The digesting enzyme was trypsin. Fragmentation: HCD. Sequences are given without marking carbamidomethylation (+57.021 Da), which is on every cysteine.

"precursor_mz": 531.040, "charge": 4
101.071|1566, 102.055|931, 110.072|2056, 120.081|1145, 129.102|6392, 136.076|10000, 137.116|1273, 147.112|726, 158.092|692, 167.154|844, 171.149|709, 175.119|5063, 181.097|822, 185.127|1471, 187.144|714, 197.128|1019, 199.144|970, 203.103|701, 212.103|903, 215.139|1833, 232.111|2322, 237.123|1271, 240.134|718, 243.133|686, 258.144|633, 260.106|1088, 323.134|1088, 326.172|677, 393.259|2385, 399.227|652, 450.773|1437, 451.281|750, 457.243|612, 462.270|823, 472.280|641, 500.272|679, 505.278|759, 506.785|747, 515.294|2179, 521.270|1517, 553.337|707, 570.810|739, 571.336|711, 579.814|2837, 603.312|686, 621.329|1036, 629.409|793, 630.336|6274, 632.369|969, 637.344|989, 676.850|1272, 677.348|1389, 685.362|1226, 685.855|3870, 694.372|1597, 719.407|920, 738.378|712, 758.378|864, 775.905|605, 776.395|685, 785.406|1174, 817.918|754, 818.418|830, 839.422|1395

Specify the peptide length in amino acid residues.
A total of 17 residues.

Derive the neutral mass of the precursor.
Neutral mass = 4 × (m/z − 1.00728) = 2120.131 Da.

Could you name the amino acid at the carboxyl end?
R, arginine.

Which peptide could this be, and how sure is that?
VKELTYQTEEDRKNVLR (very strong)

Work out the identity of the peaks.
| m/z | ion |
|---|---|
| 136.076 | immonium Y |
| 630.336 | y10 2+ |
| 175.119 | y1 |
| 685.855 | y11-NH3 2+ |
| 579.814 | y9 2+ |
| 393.259 | y6 2+ |
| 515.294 | y8 2+ |
| 215.139 | int. LT |
| 694.372 | y11 2+ |
| 101.071 | immonium Q |
| 450.773 | y7 2+ |
| 685.362 | y11-H2O 2+ |
| 621.329 | y10-H2O 2+ |
| 197.128 | int. LT-H2O |
| 102.055 | immonium E |
| 818.418 | y13-NH3 2+ iso1 |
| 629.409 | y5 |
| 817.918 | y13-NH3 2+ |
| 506.785 | y8-NH3 2+ |
| 570.810 | y9-H2O 2+ |
| 240.134 | int. KE-H2O |
| 187.144 | int. LT-CO |
| 553.337 | b5-H2O |
| 158.092 | y1-NH3 |
| 243.133 | int. EL |
| 258.144 | int. KE |
| 775.905 | y12 2+ |

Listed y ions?
y1, y5, y6, y7, y8, y9, y10, y11 and y12.